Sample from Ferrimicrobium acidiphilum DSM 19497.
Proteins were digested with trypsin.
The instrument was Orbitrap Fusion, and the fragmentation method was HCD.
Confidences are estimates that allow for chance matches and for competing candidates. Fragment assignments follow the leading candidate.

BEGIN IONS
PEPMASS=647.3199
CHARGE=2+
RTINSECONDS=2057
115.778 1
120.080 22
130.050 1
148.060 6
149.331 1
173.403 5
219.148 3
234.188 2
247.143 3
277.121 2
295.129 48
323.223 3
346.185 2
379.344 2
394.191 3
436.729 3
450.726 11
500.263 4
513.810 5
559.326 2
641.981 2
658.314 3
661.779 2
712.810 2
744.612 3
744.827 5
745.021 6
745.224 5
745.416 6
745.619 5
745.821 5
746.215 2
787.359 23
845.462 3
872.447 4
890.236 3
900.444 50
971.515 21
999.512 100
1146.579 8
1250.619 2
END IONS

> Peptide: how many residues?
It has 11 residues.

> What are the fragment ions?
148.060 y1 +E, 295.129 y2 +F, 658.314 b6, 787.359 b7 +E, 900.444 b8 +L, 450.726 b8^2+, 999.512 b9 +V, 500.263 b9^2+, 1146.579 b10 +F, 130.050 y1-18, 277.121 y2-18, 872.447 a8, 971.515 a9, 219.148 internal-VF-28, 247.143 internal-VF, 120.080 imm F

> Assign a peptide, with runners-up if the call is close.
  VRESGEELVFE, 99%

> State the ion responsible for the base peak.
The peak at m/z 999.512 belongs to b9, i.e. the first 9 residues (VRESGEELV), charge 1+.